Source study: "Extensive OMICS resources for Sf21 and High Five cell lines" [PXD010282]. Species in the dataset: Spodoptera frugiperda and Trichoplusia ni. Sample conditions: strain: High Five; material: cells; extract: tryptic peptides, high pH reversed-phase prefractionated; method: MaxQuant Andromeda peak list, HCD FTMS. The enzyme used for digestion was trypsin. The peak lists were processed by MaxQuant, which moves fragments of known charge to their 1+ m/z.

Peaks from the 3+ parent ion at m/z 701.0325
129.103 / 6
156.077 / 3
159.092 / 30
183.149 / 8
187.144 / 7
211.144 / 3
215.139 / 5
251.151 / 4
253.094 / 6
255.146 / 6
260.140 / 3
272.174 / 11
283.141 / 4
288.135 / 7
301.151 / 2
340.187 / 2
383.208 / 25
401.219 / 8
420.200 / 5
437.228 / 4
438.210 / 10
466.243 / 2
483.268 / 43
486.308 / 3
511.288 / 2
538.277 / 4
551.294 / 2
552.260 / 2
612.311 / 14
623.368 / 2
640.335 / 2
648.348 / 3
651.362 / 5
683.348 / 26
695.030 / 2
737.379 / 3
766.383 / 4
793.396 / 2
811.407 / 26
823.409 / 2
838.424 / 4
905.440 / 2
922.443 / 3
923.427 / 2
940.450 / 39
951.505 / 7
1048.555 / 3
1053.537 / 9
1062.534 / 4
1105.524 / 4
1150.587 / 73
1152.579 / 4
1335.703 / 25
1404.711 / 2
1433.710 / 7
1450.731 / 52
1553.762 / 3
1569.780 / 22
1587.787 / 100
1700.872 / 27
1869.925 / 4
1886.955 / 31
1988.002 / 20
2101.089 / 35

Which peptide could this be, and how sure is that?
ITWIHN(deam)GKPIEQAEPNPR, probability 99%

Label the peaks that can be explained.
272.174 y2; 483.268 y4; 612.311 y5; 683.348 y6; 811.407 y7; 940.450 y8; 1053.537 y9; 1150.587 y10; 1335.703 y12; 1450.731 y13; 1587.787 y14; 1700.872 y15; 1886.955 y16; 1988.002 y17; 215.139 b2; 401.219 b3; 651.362 b5; 766.383 b6; 823.409 b7; 951.505 b8; 1048.555 b9; 255.146 y2-NH3; 466.243 y4-NH3; 793.396 y7-H2O; 922.443 y8-H2O; 923.427 y8-NH3; 1433.710 y13-NH3; 1569.780 y14-H2O; 1869.925 y16-NH3; 383.208 b3-H2O; 187.144 a2; 623.368 a5; 695.030 precursor-H2O(3+); 2101.089 precursor; 183.149 PI-CO internal; 211.144 PI internal; 251.151 IH internal; 253.094 HN(deam) internal; 260.140 TW-CO internal; 288.135 TW internal; 301.151 N(deam)GK internal; 340.187 PIE internal; 437.228 WIH internal; 438.210 HN(deam)GK internal; 538.277 TWIH internal; 552.260 WIHN(deam) internal; 159.092 Imm-W

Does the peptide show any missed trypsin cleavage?
No.